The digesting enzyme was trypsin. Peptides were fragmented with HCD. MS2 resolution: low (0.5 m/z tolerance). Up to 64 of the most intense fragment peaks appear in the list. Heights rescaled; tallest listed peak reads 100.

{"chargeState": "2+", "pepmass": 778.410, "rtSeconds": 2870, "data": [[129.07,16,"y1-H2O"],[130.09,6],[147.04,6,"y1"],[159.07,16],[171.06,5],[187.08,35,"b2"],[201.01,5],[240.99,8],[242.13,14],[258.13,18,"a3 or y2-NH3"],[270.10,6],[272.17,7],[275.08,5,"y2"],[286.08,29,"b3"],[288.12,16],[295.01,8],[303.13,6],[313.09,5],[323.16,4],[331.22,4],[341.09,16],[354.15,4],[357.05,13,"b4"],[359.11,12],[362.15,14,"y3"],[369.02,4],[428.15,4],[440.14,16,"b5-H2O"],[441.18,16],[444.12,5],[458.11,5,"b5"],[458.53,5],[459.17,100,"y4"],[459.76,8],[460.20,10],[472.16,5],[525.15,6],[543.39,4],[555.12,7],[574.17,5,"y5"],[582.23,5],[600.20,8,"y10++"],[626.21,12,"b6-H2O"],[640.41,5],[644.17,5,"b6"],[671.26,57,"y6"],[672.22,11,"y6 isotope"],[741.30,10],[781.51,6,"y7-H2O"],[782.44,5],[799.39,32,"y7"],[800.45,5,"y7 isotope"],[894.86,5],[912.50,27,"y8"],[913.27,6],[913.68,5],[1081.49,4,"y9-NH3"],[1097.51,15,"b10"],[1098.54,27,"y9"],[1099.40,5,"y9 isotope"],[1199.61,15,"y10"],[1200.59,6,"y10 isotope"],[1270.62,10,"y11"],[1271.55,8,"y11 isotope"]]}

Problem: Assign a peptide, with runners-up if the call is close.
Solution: DAVATWLKPDPSQK
Assignment confidence: 0.99

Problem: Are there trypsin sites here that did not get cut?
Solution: The peptide contains none.